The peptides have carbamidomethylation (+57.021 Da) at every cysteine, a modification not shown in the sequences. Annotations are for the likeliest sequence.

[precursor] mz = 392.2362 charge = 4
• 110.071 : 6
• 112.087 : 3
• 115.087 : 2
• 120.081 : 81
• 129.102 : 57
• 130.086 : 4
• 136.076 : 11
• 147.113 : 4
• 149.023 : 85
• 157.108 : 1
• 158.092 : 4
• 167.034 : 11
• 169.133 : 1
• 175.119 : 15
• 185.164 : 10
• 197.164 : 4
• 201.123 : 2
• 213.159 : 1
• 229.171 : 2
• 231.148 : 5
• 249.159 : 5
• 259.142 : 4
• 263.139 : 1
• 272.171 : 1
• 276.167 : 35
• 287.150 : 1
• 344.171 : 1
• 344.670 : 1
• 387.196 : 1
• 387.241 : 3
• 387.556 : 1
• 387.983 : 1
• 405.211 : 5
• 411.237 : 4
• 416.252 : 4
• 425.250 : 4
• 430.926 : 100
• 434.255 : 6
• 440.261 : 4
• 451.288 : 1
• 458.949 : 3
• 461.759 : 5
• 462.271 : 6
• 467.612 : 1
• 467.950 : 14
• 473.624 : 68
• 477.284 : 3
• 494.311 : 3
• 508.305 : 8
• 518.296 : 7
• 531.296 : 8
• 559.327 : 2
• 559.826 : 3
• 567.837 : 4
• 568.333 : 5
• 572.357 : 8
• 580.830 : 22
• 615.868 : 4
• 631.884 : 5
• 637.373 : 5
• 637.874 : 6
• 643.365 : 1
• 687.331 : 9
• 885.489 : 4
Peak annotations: 175.12 y1+ +R, 405.21 y3+ +ET, 518.30 y4+ +I, 411.24 y6++ +FR, 461.76 y7++ +T, 473.62 y11+++, 276.17 b2+ +FK, 249.16 b6+++, 430.93 b10+++, 157.11 y1-H2O+, 158.09 y1-NH3+, 387.20 y3-H2O+, 531.30 y8-NH3++, 580.83 y9-NH3++, 259.14 b2-NH3+, 572.36 b9-H2O++, 637.37 b10-NH3++, 387.98 prec-NH3++++, 185.16 internal IV-CO, 213.16 internal IV, 112.09 immonium R-NH3, 120.08 immonium F, 637.87 b10-NH3++ isotope
Sequence: FKIVRTFRIETR
Estimated confidence: almost certain, 99%
Other contenders: -
Modified residues: none
Formula: C72H120N22O17
Theoretical neutral mass: 1564.9202 Da
Share of listed intensity explained: 57%
Source protein: Eukaryotic translation initiation factor 3 subunit G (EIF3G, O75821)
Protein positions: 79-90
Observed mass: 1564.916 Da
Order taken from the database: I3-R5, F7-R8

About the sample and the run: This sample is of Homo sapiens origin. Enzymatic digestion was performed using trypsin. Acquired with HCD fragmentation.